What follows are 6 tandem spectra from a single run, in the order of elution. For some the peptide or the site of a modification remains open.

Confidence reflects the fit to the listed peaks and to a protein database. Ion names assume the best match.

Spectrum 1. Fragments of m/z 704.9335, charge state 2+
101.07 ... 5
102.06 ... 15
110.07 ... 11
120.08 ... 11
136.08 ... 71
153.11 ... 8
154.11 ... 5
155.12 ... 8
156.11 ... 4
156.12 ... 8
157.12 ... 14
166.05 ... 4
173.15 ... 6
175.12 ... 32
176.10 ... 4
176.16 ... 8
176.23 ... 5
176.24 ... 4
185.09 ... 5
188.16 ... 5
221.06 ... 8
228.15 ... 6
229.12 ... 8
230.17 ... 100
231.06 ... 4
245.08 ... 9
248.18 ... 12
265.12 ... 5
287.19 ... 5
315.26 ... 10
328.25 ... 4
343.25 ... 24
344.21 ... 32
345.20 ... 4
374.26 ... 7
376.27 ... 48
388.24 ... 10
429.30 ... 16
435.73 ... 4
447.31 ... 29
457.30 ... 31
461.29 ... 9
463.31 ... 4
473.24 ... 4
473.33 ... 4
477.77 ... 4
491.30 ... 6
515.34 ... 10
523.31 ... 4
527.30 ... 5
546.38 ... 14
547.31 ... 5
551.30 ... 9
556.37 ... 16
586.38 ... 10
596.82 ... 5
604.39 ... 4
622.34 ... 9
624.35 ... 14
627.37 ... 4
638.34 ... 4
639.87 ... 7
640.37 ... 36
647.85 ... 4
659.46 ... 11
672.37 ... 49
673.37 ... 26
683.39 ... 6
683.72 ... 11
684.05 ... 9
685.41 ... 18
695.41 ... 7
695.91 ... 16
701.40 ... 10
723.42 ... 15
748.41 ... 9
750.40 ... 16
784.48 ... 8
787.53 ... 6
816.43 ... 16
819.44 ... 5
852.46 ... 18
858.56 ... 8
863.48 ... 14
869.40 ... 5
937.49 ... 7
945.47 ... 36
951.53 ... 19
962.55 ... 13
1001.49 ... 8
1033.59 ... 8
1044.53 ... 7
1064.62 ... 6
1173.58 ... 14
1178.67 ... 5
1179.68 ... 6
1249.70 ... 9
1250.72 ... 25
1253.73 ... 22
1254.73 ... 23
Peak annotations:
  101.07 imm(Q)
  136.08 imm(Y)
  230.17 cleaved tag
  287.19 b1+
  376.27 y1+
  388.24 b2+
  429.30 y2-H2O+
  447.31 y2+
  523.31 a3+
  546.38 y3+
  551.30 b3+
  622.34 b4+
  659.46 y4+
  750.40 b5+
  787.53 y5+
  858.56 y6+
  863.48 b6+
  962.55 b7+
  1033.59 b8+
Top candidate: (tmt)-GTYAQLVAK(tmt) 99%
Error: +2.3 ppm; Protein's organism: Oceanidesulfovibrio marinus; Observed mass: 1407.852 Da; Peptide ends: one end was not made by the enzyme; Order not fixed by the main ion series: none

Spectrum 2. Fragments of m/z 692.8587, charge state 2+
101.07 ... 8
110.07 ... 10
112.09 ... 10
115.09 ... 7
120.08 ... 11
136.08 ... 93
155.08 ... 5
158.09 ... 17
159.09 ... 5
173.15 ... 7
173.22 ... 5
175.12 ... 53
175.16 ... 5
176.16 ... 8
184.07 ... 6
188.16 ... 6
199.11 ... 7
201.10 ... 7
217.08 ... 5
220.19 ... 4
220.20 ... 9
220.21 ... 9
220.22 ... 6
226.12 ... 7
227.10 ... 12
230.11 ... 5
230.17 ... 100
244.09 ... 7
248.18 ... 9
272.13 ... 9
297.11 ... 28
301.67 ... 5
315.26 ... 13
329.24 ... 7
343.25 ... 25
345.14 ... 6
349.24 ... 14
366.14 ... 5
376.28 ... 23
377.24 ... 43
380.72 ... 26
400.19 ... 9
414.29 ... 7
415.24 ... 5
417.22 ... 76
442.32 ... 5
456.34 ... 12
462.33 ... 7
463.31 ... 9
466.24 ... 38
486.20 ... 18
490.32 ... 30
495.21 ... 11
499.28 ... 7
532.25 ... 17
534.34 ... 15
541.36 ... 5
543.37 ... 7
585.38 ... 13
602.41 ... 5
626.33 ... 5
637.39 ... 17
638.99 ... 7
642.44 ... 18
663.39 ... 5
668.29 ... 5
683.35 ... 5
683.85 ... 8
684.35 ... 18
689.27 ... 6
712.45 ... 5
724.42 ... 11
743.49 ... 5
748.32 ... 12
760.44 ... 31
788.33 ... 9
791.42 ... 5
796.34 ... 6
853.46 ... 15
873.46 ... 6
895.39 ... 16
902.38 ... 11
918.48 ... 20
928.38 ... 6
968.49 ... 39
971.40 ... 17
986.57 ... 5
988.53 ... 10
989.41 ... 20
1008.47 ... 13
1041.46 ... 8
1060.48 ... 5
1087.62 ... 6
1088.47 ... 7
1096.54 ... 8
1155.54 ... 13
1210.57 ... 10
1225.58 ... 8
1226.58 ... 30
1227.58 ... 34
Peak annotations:
  101.07 imm(Q)
  112.09 imm(R-NH3)
  120.08 imm(F)
  158.09 y1-NH3+
  175.12 y1+
  230.17 cleaved tag
  272.13 y2-NH3+
  349.24 a1+
  377.24 b1+
  400.19 y3-NH3+
  417.22 y3+
  462.33 a2+
  490.32 b2+
  532.25 y4+
  637.39 b3+
  683.85 p-H2O++
  684.35 p-NH3++
  724.42 b4+
  748.32 y6+
  853.46 b5+
  895.39 y7+
  968.49 b6+
  1008.47 y8+
  1096.54 b7+
Top candidate: (tmt)-FLFSEDQNR 99%
Error: +3.1 ppm; Protein's organism: Oceanidesulfovibrio marinus; Observed mass: 1383.703 Da; Peptide ends: one end was not made by the enzyme; Order not fixed by the main ion series: none

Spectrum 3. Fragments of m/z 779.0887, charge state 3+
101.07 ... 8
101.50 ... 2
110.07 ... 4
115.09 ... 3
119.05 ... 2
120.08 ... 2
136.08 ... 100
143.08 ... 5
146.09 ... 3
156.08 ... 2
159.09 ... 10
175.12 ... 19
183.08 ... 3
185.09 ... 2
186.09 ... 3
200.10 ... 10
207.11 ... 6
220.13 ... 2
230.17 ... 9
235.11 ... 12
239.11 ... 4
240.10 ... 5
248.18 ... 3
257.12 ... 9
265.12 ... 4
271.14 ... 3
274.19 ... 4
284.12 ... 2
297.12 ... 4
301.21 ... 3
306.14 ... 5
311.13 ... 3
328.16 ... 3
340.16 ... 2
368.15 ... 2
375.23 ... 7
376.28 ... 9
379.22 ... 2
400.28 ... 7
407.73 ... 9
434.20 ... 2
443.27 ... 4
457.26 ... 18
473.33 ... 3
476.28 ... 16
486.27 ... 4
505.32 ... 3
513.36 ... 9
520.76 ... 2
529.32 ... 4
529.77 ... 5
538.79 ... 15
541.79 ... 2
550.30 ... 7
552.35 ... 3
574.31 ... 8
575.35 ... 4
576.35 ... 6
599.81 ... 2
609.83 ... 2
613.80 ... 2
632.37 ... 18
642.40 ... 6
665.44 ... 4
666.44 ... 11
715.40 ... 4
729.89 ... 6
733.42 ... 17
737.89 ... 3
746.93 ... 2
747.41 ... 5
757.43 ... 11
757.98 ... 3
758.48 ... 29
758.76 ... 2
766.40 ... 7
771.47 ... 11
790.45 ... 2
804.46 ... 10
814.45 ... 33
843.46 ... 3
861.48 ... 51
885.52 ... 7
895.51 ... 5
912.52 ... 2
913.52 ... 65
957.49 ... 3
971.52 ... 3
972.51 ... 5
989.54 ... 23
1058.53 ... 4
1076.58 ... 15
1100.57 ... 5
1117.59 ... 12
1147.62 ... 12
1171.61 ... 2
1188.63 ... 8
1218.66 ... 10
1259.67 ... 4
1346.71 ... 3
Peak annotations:
  101.07 imm(Q)
  115.09 int. AA-CO
  136.08 imm(Y)
  143.08 int. AA
  175.12 y1+
  186.09 int. QG
  200.10 int. AQ
  207.11 int. YA-CO
  230.17 cleaved tag
  235.11 int. YA
  257.12 int. QQ
  271.14 int. AAQ
  274.19 y2+
  301.21 b1+
  306.14 int. YAA
  328.16 int. AQQ
  375.23 y3+
  400.28 b2+
  434.20 int. YAAQ
  476.28 y4+
  486.27 y10-H2O++
  513.36 b3+
  550.30 y11-H2O++
  575.35 y5+
  632.37 y6+
  642.40 b4+
  715.40 y7-H2O+
  733.42 y7+
  757.43 b5+
  804.46 y8+
  814.45 b6+
  861.48 y9+
  885.52 a7+
  895.51 b7-H2O+
  913.52 b7+
  971.52 y10-H2O+
  972.51 y10-NH3+
  989.54 y10+
  1076.58 b8+
  1100.57 y11-NH3+
  1117.59 y11+
  1147.62 b9+
  1171.61 y12-NH3+
  1188.63 y12+
  1218.66 b10+
  1259.67 y13+
  1346.71 b11+
Top candidate: (tmt)-AVIEDGVYAAQQGATGVTTVR 99%
Error: +2.6 ppm; Observed mass: 2334.244 Da; Peptide ends: one end was not made by the enzyme; Order not fixed by the main ion series: none

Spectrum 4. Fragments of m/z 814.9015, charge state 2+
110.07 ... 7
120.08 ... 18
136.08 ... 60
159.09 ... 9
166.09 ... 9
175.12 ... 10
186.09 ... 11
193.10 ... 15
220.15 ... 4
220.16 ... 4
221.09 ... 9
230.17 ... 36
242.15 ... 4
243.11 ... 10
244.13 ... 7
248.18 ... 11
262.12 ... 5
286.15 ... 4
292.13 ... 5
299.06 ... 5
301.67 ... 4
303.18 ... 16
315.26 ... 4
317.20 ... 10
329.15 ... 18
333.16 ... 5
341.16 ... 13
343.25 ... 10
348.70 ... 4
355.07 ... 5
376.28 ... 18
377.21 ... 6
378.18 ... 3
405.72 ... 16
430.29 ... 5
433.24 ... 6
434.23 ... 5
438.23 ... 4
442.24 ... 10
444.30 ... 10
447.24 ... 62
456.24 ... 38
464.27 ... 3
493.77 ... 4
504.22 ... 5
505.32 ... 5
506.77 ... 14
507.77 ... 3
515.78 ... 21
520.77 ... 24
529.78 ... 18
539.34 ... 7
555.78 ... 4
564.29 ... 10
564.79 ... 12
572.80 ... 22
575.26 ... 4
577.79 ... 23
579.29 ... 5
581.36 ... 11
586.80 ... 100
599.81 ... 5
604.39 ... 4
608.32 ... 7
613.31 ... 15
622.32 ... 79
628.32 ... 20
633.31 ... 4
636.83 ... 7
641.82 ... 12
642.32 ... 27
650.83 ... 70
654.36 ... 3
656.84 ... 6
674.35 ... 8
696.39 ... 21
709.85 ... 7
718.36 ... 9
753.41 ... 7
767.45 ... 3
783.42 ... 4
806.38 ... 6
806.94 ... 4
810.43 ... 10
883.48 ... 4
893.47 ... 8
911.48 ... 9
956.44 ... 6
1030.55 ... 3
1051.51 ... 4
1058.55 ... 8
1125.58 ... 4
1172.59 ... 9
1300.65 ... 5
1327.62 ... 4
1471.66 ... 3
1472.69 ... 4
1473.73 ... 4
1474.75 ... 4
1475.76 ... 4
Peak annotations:
  110.07 imm(H)
  120.08 imm(F)
  136.08 imm(Y)
  166.09 y1+
  186.09 int. NA
  193.10 int. GY-CO
  221.09 int. GY
  230.17 cleaved tag
  243.11 int. NAG
  262.12 int. FN
  292.13 int. AGY
  315.26 a1+
  329.15 y2+
  333.16 int. FNA
  343.25 b1+
  405.72 b6++
  444.30 b2+
  447.24 b7-H2O++
  456.24 b7++
  520.77 b8-H2O++
  529.78 b8++
  577.79 b9-H2O++
  581.36 b3+
  586.80 b9++
  613.31 b10-H2O++
  622.32 b10++
  641.82 b11-H2O++
  642.32 b11-NH3++
  650.83 b11++
  696.39 b4+
  753.41 b5+
  806.38 p-NH3++
  810.43 b6+
  883.48 a7+
  893.47 b7-H2O+
  911.48 b7+
  1030.55 a8+
  1058.55 b8+
  1172.59 b9+
  1300.65 b11+
Top candidate: (tmt)-ITHDGGTFNAGYF 99%
Error: +3.1 ppm; Protein's organism: Oceanidesulfovibrio marinus; Observed mass: 1627.788 Da; Peptide ends: one end was not made by the enzyme; Order not fixed by the main ion series: none

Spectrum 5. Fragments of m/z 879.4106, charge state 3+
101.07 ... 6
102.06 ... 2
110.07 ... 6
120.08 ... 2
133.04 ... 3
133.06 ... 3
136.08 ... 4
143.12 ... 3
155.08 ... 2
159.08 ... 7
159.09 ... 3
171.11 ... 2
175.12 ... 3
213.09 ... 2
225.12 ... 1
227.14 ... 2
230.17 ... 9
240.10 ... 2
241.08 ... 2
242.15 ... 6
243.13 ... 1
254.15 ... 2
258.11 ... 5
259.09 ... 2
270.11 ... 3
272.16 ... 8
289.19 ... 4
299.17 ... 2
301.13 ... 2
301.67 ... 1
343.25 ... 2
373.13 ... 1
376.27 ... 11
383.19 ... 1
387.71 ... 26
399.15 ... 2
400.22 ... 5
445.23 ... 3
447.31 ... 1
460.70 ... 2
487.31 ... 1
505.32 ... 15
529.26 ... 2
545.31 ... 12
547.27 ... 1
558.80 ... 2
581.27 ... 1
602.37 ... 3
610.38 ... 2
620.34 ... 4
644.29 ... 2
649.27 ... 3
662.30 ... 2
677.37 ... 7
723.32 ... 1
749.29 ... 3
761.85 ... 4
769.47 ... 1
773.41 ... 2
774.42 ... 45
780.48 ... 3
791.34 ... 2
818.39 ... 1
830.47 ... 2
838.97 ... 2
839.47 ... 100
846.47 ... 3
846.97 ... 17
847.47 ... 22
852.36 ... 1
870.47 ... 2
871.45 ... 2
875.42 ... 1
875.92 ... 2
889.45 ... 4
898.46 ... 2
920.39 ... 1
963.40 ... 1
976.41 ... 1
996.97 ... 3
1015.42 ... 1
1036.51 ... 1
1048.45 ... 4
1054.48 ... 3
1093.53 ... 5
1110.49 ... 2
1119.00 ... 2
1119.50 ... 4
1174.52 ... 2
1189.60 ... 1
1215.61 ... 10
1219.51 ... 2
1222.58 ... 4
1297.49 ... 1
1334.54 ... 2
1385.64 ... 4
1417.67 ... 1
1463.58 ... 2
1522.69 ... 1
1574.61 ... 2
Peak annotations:
  101.07 imm(Q)
  102.06 imm(E)
  110.07 imm(H)
  120.08 imm(F)
  136.08 imm(Y)
  159.08 b2+
  159.09 imm(W)
  230.17 cleaved tag
  254.15 b3-H2O+
  270.11 int. DPG
  272.16 b3+
  299.17 int. GLQ
  301.67 y3-H2O++
  373.13 int. QED
  376.27 y1+
  383.19 b4-NH3+
  387.71 y5++
  399.15 int. PGDE
  400.22 b4+
  445.23 y6++
  487.31 y2-H2O+
  505.32 y2+
  529.26 b5+
  547.27 y8++
  620.34 y3+
  644.29 b6+
  677.37 y4+
  761.85 y11++
  774.42 y5+
  818.39 y12++
  875.42 y13++
  875.92 y13++ isotope
  889.45 y6+
  996.97 y15++
  1036.51 y7+
  1054.48 y16++
  1093.53 y8+
  1110.49 y17-NH3++
  1119.00 y17++
  1119.50 y17++ isotope
  1174.52 y18-NH3++
  1222.58 y9+
  1385.64 y10+
  1522.69 y11+
Top candidate: TGLQEDGWNLHYEGFDPGDEK(tmt) 99%
Error: +2.7 ppm; Protein's organism: Oceanidesulfovibrio marinus; Observed mass: 2635.210 Da; Order not fixed by the main ion series: T1-G2, G7-W8

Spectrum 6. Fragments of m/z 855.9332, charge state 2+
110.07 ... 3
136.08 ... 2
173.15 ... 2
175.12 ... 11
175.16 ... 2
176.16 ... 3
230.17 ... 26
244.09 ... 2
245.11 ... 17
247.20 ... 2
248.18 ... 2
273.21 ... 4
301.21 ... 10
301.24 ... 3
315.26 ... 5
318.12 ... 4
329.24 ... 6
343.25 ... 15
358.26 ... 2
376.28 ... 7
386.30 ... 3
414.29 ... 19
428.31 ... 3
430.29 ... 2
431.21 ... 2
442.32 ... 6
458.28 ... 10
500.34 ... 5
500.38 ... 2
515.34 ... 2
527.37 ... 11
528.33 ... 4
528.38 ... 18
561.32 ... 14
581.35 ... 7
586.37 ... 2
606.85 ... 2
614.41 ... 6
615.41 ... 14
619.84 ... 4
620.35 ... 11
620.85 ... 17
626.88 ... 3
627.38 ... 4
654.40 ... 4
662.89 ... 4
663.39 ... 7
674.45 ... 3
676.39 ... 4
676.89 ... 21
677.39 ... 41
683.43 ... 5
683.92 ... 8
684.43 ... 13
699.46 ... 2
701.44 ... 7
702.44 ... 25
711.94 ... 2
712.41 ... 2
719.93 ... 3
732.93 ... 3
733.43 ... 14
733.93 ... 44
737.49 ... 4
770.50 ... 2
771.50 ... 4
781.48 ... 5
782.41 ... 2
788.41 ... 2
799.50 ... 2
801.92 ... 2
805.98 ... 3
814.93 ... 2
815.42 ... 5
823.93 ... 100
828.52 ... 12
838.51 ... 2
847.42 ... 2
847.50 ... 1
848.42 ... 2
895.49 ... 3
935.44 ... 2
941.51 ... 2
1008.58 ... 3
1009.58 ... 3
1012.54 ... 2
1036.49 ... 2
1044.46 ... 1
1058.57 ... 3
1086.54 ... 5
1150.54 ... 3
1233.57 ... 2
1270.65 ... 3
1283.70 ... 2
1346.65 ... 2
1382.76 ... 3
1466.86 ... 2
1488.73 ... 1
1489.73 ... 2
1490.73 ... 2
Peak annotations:
  175.12 y1+
  230.17 cleaved tag
  273.21 a1+
  301.21 b1+
  318.12 y2-NH3+
  386.30 a2+
  414.29 b2+
  431.21 y3-NH3+
  500.34 a3+
  528.33 b3+
  561.32 y4+
  712.41 b5-CH4SO+
  823.93 p-CH4SO++
  847.42 p-NH3++
  935.44 y7+
  1036.49 y8+
  1086.54 b8-CH4SO+
  1150.54 b8+
  1233.57 y10-CH4SO+
  1346.65 y11-CH4SO+
Top candidate: (tmt)-ALNM(ox)TMQDILC(cam)R 80%
Observed mass: 1709.852 Da

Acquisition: The sample originates from Oceanidesulfovibrio marinus. The protein sample was treated with trypsin for digestion. Instrument used: Q Exactive Plus. Fragmentation used: HCD.